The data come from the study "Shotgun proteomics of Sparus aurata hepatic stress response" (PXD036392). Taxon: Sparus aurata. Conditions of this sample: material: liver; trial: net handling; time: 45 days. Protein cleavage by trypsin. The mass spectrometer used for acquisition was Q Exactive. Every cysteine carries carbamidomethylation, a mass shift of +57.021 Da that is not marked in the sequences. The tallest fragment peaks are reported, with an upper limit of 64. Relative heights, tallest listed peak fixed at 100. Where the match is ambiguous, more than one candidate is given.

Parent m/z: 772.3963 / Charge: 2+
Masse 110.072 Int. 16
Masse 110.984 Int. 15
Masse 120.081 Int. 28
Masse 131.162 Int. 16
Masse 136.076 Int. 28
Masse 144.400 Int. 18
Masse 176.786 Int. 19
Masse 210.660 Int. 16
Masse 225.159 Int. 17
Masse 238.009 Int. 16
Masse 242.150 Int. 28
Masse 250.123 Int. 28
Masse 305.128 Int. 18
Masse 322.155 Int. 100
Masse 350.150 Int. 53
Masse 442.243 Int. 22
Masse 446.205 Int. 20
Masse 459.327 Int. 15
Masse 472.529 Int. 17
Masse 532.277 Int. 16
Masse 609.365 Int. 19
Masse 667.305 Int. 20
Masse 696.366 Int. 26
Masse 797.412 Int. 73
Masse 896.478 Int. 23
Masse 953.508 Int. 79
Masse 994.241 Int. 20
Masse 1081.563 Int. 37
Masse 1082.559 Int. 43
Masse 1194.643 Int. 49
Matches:
1) WYIQGVTSFVSTR	0.99
Chemical formula: C72H106N18O20 | Calculated mass: 1542.7831 Da | Explained intensity: 65% | Organism: Sparus aurata | Precursor neutral mass: 1542.778 Da
Peak labels: 120.081 = F immonium; 136.076 = Y immonium; 242.150 = IQ internal; 322.155 = a2; 350.150 = b2; 532.277 = y10-H2O(2+); 696.366 = y6; 797.412 = y7; 896.478 = y8; 953.508 = y9; 1081.563 = y10; 1082.559 = y10 iso1; 1194.643 = y11